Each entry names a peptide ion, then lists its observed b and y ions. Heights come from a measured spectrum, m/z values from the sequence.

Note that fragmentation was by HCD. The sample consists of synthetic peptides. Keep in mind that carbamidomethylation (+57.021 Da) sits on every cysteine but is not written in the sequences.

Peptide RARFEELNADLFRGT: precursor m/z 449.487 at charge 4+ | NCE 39
1. mz=120.066, y=21, ann=y1
2. mz=177.087, y=10, ann=y2
3. mz=192.627, y=51, ann=b3++
4. mz=240.632, y=9, ann=y4++
5. mz=266.161, y=28, ann=b4++
6. mz=297.174, y=16, ann=y5++
7. mz=330.682, y=305, ann=b5++
8. mz=333.188, y=223, ann=y3
9. mz=354.687, y=2, ann=y6++
10. mz=363.193, y=7, ann=b9+++
11. mz=384.247, y=13, ann=b3
12. mz=390.206, y=3, ann=y7++
13. mz=395.204, y=999, ann=b6++
14. mz=451.746, y=290, ann=b7++
15. mz=480.257, y=742, ann=y4
16. mz=508.767, y=716, ann=b8++
17. mz=544.286, y=90, ann=b9++
18. mz=593.341, y=270, ann=y5
19. mz=601.799, y=238, ann=b10++
20. mz=660.358, y=10, ann=b5
21. mz=708.367, y=90, ann=y6
22. mz=731.875, y=3, ann=b12++
23. mz=779.405, y=14, ann=y7
24. mz=789.400, y=20, ann=b6
25. mz=902.484, y=8, ann=b7
26. mz=1016.527, y=8, ann=b8

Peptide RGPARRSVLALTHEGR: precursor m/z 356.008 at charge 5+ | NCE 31
1. mz=175.119, y=169, ann=y1
2. mz=214.130, y=101, ann=b2
3. mz=232.140, y=533, ann=y2
4. mz=232.146, y=533, ann=b6+++
5. mz=249.625, y=323, ann=y4++
6. mz=261.156, y=49, ann=b7+++
7. mz=269.664, y=15, ann=b5++
8. mz=294.179, y=62, ann=b8+++
9. mz=300.148, y=109, ann=y5++
10. mz=331.874, y=166, ann=b9+++
11. mz=347.715, y=109, ann=b6++
12. mz=355.553, y=619, ann=b10+++
13. mz=356.690, y=58, ann=y6++
14. mz=361.183, y=999, ann=y3
15. mz=382.220, y=28, ann=b4
16. mz=391.231, y=5, ann=b7++
17. mz=392.209, y=83, ann=y7++
18. mz=393.247, y=308, ann=b11+++
19. mz=426.930, y=216, ann=b12+++
20. mz=440.765, y=37, ann=b8++
21. mz=448.751, y=16, ann=y8++
22. mz=472.616, y=9, ann=b13+++
23. mz=497.307, y=114, ann=b9++
24. mz=498.242, y=270, ann=y4
25. mz=532.825, y=390, ann=b10++
26. mz=538.321, y=6, ann=b5
27. mz=589.367, y=130, ann=b11++
28. mz=599.290, y=130, ann=y5
29. mz=712.374, y=27, ann=y6
30. mz=783.411, y=18, ann=y7

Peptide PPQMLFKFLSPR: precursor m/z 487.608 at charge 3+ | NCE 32
1. mz=175.119, y=124, ann=y1
2. mz=195.113, y=27, ann=b2
3. mz=236.648, y=6, ann=y4++
4. mz=272.172, y=115, ann=y2
5. mz=310.182, y=36, ann=y5++
6. mz=323.171, y=113, ann=b3
7. mz=359.204, y=503, ann=y3
8. mz=374.229, y=67, ann=y6++
9. mz=421.733, y=9, ann=b7++
10. mz=447.763, y=35, ann=y7++
11. mz=454.212, y=239, ann=b4
12. mz=472.288, y=744, ann=y4
13. mz=495.267, y=73, ann=b8++
14. mz=504.305, y=16, ann=y8++
15. mz=551.810, y=28, ann=b9++
16. mz=567.296, y=350, ann=b5
17. mz=569.826, y=92, ann=y9++
18. mz=619.356, y=999, ann=y5
19. mz=633.855, y=71, ann=y10++
20. mz=682.381, y=485, ann=y11++
21. mz=714.364, y=241, ann=b6
22. mz=747.451, y=192, ann=y6
23. mz=842.459, y=139, ann=b7
24. mz=894.520, y=151, ann=y7
25. mz=989.528, y=6, ann=b8
26. mz=1007.604, y=81, ann=y8
27. mz=1138.644, y=126, ann=y9
28. mz=1266.703, y=14, ann=y10

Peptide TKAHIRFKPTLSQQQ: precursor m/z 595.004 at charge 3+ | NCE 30
1. mz=147.076, y=999, ann=y1
2. mz=230.150, y=282, ann=b2
3. mz=275.135, y=167, ann=y2
4. mz=301.187, y=82, ann=b3
5. mz=354.219, y=25, ann=b6++
6. mz=403.194, y=17, ann=y3
7. mz=427.753, y=10, ann=b7++
8. mz=438.246, y=74, ann=b4
9. mz=490.226, y=28, ann=y4
10. mz=491.801, y=99, ann=b8++
11. mz=551.330, y=40, ann=b5
12. mz=590.851, y=71, ann=b10++
13. mz=647.393, y=362, ann=b11++
14. mz=673.383, y=43, ann=y11++
15. mz=690.909, y=348, ann=b12++
16. mz=707.431, y=32, ann=b6
17. mz=741.912, y=74, ann=y12++
18. mz=754.938, y=866, ann=b13++
19. mz=777.431, y=351, ann=y13++
20. mz=818.968, y=781, ann=b14++
21. mz=854.500, y=25, ann=b7
22. mz=982.594, y=85, ann=b8

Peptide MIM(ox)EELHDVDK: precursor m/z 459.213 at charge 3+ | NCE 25
1. mz=147.113, y=98, ann=y1
2. mz=181.108, y=3, ann=y3++
3. mz=245.132, y=141, ann=b2
4. mz=262.140, y=52, ann=y2
5. mz=307.151, y=33, ann=y5++
6. mz=361.208, y=48, ann=y3
7. mz=363.693, y=50, ann=y6++
8. mz=392.167, y=28, ann=b3
9. mz=428.214, y=18, ann=y7++
10. mz=450.701, y=7, ann=b7++
11. mz=476.235, y=74, ann=y4
12. mz=492.735, y=80, ann=y8++
13. mz=508.215, y=10, ann=b8++
14. mz=521.210, y=7, ann=b4
15. mz=557.749, y=29, ann=b9++
16. mz=566.253, y=999, ann=y9++
17. mz=613.294, y=80, ann=y5
18. mz=615.263, y=17, ann=b10++
19. mz=622.795, y=478, ann=y10++
20. mz=650.252, y=14, ann=b5
21. mz=726.378, y=47, ann=y6
22. mz=763.336, y=3, ann=b6
23. mz=855.421, y=40, ann=y7
24. mz=984.463, y=58, ann=y8
25. mz=1131.499, y=6, ann=y9

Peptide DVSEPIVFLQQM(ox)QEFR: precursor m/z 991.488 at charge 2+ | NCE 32
1. mz=215.103, y=761, ann=b2
2. mz=302.135, y=276, ann=b3
3. mz=322.187, y=318, ann=y2
4. mz=726.324, y=247, ann=y5
5. mz=776.403, y=328, ann=y12++
6. mz=854.383, y=276, ann=y6
7. mz=982.441, y=952, ann=y7
8. mz=1095.525, y=985, ann=y8
9. mz=1242.594, y=999, ann=y9
10. mz=1341.662, y=735, ann=y10
11. mz=1551.799, y=605, ann=y12